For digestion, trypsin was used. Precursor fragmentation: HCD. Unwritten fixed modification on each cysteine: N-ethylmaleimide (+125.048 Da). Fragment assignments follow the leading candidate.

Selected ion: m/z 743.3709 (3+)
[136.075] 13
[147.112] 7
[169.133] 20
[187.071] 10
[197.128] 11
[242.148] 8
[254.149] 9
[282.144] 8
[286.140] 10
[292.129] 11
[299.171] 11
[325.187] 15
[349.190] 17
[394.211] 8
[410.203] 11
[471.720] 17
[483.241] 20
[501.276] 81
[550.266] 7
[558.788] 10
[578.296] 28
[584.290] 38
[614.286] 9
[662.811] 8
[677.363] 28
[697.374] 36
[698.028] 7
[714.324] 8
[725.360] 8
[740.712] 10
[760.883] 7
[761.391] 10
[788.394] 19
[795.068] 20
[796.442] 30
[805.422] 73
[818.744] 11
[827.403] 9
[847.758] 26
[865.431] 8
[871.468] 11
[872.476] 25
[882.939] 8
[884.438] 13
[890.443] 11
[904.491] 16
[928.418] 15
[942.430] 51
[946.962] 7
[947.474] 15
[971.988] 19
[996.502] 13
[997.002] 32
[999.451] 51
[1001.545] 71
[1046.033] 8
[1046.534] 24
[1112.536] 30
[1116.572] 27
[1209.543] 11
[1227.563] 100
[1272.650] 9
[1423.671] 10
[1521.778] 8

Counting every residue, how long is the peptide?
Number of residues: 21.

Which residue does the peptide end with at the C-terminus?
Residue: lysine (K).

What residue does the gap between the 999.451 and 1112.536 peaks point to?
The distance between the peaks is 113.085, which fits the residue mass of leucine or isoleucine (L/I), 113.084.

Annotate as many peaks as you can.
1227.563 (b12); 501.276 (y9++); 805.422 (y7); 1001.545 (y9); 999.451 (b10); 1112.536 (b11); 677.363 (y6); 578.296 (y5); 1116.572 (y10); 169.133 (int(PV-CO)); 788.394 (y7-NH3); 971.988 (y18++); 349.190 (y3); 904.491 (y8); 928.418 (b9); 325.187 (int(PVQ)); 136.075 (Y immonium); 292.129 (int(YGA)); 197.128 (int(PV)); 1209.543 (b12-H2O); 558.788 (y10++); 286.140 (b3); 614.286 (b12++); 662.811 (b13++); 242.148 (int(GAL)); 394.211 (y7-H2O++); 147.112 (y1)

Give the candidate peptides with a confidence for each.
DGLPSHTYGALDPVQVTQMAK (99%)

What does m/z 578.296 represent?
m/z 578.296 represents y5, namely the last 5 residues (TQMAK), charge 1+.

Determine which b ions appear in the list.
b3, b9, b10, b11, b12 and b13.

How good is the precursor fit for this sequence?
Taking 743.3720 as the calculated m/z, the error equals -1.5 ppm.

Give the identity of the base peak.
That peak, m/z 1227.563, is b12: the first 12 residues (DGLPSHTYGALD), charge 1+.